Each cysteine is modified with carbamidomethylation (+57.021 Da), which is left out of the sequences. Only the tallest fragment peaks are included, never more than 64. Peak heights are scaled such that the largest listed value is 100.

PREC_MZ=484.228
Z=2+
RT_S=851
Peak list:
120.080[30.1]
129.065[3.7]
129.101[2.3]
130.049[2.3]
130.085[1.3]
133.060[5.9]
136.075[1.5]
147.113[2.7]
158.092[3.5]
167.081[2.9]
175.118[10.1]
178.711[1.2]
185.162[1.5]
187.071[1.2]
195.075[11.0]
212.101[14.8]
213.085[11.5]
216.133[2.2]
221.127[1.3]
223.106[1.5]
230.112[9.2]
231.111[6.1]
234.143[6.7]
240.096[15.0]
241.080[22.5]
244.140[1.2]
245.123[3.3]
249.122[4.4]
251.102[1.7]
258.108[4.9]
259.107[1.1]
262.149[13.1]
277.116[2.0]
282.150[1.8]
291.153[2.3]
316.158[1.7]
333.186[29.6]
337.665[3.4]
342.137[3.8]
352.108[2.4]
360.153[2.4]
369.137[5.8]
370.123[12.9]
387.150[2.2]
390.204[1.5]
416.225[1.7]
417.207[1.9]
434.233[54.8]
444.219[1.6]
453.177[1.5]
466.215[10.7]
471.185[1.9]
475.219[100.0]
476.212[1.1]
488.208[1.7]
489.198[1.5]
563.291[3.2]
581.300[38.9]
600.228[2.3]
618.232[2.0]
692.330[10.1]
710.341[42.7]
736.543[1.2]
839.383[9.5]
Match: QEEFTASR
Estimated probability: 0.99
PTMs: none
Calculated mass: 966.4407 Da
Explained intensity: 80%
Bond coverage: 7 of 7
Order taken from the database: none
Matched peaks: 475.219 precursor-H2O^2 | 434.233 y4 | 710.341 y6 | 581.300 y5 | 120.080 imm(F) | 333.186 y3 | 241.080 b2-NH3 | 240.096 b2-H2O | 262.149 y2 | 370.123 b3-NH3 | 692.330 y6-H2O | 175.118 y1 | 839.383 y7 | 230.112 a2 | 231.111 int. FT-H2O | 369.137 b3-H2O | 258.108 b2 | 249.122 int. FT | 158.092 y1-NH3 | 245.123 y2-NH3 | 563.291 y5-H2O | 291.153 y5^2 | 387.150 b3 | 277.116 int. EF | 618.232 b5-NH3 | 417.207 y4-NH3 | 282.150 y5-H2O^2 | 316.158 y3-NH3 | 416.225 y4-H2O | 221.127 int. FT-CO | 244.140 y2-H2O | 259.107 int. EF-H2O

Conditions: Proteolysis was carried out with trypsin. Setup: Orbitrap Exploris 480, HCD.